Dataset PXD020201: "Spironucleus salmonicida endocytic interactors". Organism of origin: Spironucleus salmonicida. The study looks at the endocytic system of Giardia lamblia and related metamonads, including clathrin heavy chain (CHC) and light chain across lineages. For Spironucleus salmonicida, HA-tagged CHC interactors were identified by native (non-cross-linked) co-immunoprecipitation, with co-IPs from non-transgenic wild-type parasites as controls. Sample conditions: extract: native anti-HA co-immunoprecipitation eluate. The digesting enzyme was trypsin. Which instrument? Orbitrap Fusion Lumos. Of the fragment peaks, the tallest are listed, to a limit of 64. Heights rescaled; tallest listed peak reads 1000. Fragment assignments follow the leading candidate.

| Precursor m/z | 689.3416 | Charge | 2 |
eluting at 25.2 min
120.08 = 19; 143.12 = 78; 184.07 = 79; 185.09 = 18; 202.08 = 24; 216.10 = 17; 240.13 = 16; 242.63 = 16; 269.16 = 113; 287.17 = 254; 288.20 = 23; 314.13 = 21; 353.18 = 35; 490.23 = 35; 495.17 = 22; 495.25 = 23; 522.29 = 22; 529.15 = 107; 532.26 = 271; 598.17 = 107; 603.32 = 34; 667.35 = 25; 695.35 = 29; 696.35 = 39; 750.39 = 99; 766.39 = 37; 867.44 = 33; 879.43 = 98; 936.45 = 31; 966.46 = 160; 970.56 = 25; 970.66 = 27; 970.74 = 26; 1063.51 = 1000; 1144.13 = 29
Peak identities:
120.08: imm(F)
184.07: b3-H2O
185.09: int(PS)
202.08: b3
314.13: int(PSE)
490.23: y4
532.26: y9++
603.32: y5
750.39: y6
879.43: y7
966.46: y8
1063.51: y9
Match: GSGIPSEFLNNSR (prob. 0.99)
Modifications: none
Monoisotopic mass: 1376.6684 Da
Share of listed intensity explained: 62%
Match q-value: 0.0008
Source protein: DNA-directed RNA polymerase III subunit RPC3 (SS50377_16092, V6LIF0)
Organism: Spironucleus salmonicida
Neutral mass: 1376.669 Da
Order not shown by the fragments: G1-G3, N10-R13